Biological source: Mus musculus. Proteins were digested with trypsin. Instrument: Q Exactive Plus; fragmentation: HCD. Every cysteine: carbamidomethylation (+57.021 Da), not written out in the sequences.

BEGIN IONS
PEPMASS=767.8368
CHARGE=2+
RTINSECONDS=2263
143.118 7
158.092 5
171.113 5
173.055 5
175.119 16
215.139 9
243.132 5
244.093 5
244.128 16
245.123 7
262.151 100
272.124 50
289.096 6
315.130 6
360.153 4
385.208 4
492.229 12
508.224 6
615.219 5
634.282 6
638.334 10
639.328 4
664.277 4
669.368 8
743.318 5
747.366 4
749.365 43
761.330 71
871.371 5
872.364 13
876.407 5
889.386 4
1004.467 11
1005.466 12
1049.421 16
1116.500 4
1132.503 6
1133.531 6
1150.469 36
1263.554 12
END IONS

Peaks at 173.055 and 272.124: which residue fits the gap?
The gap equals 99.069 and corresponds to valine (V), which has a residue mass of 99.068.

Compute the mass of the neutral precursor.
In daltons, 1533.659, from (m/z − 1.00728) × 2.

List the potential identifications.
DGVITCQPGDSEEK [very strong, 99%]

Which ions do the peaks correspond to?
761.33 [y7], 272.12 [b3], 1150.47 [y10], 1049.42 [y9], 244.13 [a3], 872.36 [y8-NH3], 1263.55 [y11], 492.23 [y4], 215.14 [internal IT], 289.10 [internal CQ], 173.06 [b2], 871.37 [y8-H2O], 743.32 [y7-H2O], 385.21 [b4], 664.28 [y6], 889.39 [y8]
Probably co-isolated: AVTEQGAELSNEER (2+), giving 171.11 [b2], 175.12 [y1], 634.28 [y5], 747.37 [y6], 876.41 [y7], 1004.47 [y9]